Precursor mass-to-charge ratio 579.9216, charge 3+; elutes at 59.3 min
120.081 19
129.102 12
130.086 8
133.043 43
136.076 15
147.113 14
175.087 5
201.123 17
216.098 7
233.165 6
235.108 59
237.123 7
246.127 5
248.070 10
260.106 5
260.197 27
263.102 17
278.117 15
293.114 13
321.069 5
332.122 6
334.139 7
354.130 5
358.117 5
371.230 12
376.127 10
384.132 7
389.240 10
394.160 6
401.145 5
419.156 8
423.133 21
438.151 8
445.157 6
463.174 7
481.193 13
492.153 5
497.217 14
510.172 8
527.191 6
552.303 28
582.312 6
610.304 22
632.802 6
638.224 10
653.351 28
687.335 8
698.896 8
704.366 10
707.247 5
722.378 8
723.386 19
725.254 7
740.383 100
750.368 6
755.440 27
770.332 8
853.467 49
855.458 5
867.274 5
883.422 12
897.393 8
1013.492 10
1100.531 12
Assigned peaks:
147.113: y1 +K
260.197: y2 +L
389.240: y3 +E
552.303: y4 +Y
653.351: y5 +T
740.383: y6 +S
853.467: y7 +L
1013.492: y8 +C[Carbamidomethyl]
1100.531: y9 +S
263.102: b2 +DF
423.133: b3 +C[Carbamidomethyl]
638.224: b5 +SQ
725.254: b6 +S
129.102: y1-18
130.086: y1-17
371.230: y3-18
722.378: y6-18
492.153: b4-18
707.247: b6-18
867.274: b7-18
235.108: a2
201.123: internal-LS
216.098: internal-SQ
248.070: internal-C[Carbamidomethyl]S
293.114: internal-YE
358.117: internal-C[Carbamidomethyl]SQ-18
376.127: internal-C[Carbamidomethyl]SQ
394.160: internal-TYE
481.193: internal-STYE
120.081: imm(F)
133.043: imm(C(cam))
136.076: imm(Y)
Likeliest peptide: DFC[Carbamidomethyl]SQSC[Carbamidomethyl]LSTYELK
Reliability: 0.99
PTMs: carbamidomethylation on C3 and carbamidomethylation on C7
Precursor error: +2.5 ppm
Intensity explained: 69%
From protein: Zinc finger MYM-type protein 4 (ZMYM4, Q5VZL5)
Precursor neutral mass: 1736.743 Da
Stretches of unproven order: D1-F2, S4-Q5

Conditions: Sampled organism(s): Homo sapiens. Sample conditions: strain: U2OS; treatment: untreated; time: 0 h; extract: His10-SUMO-2 conjugate purification (denaturing). Protease: trypsin. Fragmentation by HCD.